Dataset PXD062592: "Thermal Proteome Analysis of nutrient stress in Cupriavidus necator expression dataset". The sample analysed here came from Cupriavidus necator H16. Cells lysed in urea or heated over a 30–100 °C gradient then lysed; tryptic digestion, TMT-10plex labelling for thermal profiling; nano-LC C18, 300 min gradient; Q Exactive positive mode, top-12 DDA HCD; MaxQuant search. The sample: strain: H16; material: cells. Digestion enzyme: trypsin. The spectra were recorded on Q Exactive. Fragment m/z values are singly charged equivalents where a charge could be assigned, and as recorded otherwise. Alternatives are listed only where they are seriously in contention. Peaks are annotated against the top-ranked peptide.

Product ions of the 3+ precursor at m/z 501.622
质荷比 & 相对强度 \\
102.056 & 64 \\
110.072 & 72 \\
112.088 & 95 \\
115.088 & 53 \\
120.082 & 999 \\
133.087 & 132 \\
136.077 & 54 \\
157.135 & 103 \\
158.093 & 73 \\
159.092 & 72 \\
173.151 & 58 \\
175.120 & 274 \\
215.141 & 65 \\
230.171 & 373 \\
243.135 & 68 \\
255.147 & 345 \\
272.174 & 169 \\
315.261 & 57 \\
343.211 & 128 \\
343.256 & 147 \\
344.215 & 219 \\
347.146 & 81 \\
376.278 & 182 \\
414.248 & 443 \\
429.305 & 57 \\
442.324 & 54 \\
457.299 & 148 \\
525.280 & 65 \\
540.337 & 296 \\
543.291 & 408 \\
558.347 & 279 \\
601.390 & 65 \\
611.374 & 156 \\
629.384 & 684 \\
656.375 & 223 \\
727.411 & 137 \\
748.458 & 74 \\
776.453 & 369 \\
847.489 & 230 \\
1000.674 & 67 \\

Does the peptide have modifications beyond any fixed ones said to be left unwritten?
Yes, it bears a TMT 6/10/11-plex tag on the N-terminus.

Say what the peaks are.
102.056	Imm-E
112.088	Imm-R-NH3
120.082	Imm-F
158.093	y1-NH3
175.120	y1
215.141	internal-IT
230.171	cleaved tag
243.135	internal-LE
255.147	y2-NH3
272.174	y2
343.211	y3
344.215	b1
414.248	y4
429.305	a2
457.299	b2
525.280	y5-H2O
540.337	b3-H2O
543.291	y5
558.347	b3
601.390	a4
611.374	b4-H2O
629.384	b4
656.375	y6
727.411	y7
748.458	a5
776.453	b5
847.489	b6

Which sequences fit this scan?
#1 (+229.16)-NITAFALEAAPR	very high